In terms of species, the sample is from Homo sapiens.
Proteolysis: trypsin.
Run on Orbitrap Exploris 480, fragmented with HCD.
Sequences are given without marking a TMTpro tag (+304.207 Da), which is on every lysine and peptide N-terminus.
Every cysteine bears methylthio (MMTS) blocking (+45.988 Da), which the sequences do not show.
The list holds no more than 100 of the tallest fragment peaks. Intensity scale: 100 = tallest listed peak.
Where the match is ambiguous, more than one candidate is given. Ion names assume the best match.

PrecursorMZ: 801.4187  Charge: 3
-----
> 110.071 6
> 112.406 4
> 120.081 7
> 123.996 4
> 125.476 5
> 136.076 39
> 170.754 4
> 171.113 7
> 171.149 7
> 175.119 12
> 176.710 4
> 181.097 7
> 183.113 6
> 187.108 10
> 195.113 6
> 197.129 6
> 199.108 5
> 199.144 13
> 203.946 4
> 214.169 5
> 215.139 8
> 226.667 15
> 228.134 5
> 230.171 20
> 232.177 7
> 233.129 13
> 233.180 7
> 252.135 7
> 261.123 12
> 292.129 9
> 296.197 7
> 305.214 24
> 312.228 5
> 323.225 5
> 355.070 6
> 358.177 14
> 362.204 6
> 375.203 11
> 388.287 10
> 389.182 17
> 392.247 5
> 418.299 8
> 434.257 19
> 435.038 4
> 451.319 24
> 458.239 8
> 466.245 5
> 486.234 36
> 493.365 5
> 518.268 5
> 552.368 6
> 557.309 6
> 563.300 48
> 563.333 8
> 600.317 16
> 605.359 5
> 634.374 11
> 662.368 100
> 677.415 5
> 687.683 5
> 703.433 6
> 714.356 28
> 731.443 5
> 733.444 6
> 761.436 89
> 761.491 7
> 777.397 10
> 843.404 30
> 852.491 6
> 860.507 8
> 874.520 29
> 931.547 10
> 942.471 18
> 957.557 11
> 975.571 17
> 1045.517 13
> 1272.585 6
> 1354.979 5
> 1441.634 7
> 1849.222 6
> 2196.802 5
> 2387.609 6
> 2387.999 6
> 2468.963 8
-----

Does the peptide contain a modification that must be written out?
No, there is none to report.

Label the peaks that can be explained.
451.319 (y1 +K), 600.317 (y2 +C), 714.356 (y3 +N), 843.404 (y4 +E), 942.471 (y5 +V), 434.257 (b1 +E), 563.300 (b2 +E), 662.368 (b3 +V), 761.436 (b4 +V), 874.520 (b5 +I), 975.571 (b6 +T), 957.557 (b6-H2O), 634.374 (a3), 733.444 (a4), 171.113 (int. TP-CO), 171.149 (int. VV-CO), 181.097 (int. TP-H2O), 195.113 (int. PP), 197.129 (int. IT-H2O), 199.108 (int. TP), 199.144 (int. VV), 215.139 (int. IT), 228.134 (int. QV), 233.129 (int. PY-CO), 261.123 (int. PY), 292.129 (int. YQ), 312.228 (int. VVI), 358.177 (int. PPY), 389.182 (int. PYQ), 486.234 (int. PPYQ), 136.076 (imm(Y)), 305.214 (tag ion)

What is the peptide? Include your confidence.
EEVVITPPYQVENCK
Probability correct: 0.99
Could also be: none

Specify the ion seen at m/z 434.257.
You are looking at b1 at m/z 434.257, which corresponds to the first residue (E), charge 1+.

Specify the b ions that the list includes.
b1, b2, b3, b4, b5 and b6.

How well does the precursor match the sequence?
The theoretical m/z is 801.4246, which gives an error of -7.3 ppm.